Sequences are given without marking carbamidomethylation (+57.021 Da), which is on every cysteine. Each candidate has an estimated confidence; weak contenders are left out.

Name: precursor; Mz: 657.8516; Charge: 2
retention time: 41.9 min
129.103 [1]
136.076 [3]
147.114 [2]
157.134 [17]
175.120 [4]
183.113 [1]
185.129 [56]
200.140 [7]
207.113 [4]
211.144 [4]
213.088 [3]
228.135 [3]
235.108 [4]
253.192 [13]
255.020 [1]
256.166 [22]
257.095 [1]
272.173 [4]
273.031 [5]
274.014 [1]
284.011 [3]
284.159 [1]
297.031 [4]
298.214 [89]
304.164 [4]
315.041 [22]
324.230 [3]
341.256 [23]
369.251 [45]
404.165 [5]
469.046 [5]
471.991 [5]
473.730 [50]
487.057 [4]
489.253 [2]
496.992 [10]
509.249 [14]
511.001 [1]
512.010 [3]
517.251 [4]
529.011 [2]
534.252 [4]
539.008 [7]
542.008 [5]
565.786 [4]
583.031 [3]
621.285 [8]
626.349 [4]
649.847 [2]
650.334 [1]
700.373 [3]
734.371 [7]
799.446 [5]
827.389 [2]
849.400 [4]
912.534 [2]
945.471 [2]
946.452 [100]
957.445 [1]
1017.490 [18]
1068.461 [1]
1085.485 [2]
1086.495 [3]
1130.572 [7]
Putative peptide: LALAPDLSTEQ(deam)R
ID confidence: very strong, 99%
Mass error: +4.5 ppm | Measured neutral mass: 1313.689 Da | Residues whose order the peaks leave open: L1-A2, T9-E10
Assignments: 175.120 y1 +R, 304.164 y2 +Q(deam), 534.252 y4 +TE, 621.285 y5 +S, 734.371 y6 +L, 849.400 y7 +D, 946.452 y8 +P, 473.730 y8^2, 1017.490 y9 +A, 509.249 y9^2, 1130.572 y10 +L, 565.786 y10^2, 185.129 b2 +LA, 298.214 b3 +L, 369.251 b4 +A, 157.134 a2, 341.256 a4, 213.088 internal PD, 256.166 internal ALA

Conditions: The sample analysed here came from Homo sapiens. Proteolysis: trypsin. Fragment ions were generated by HCD.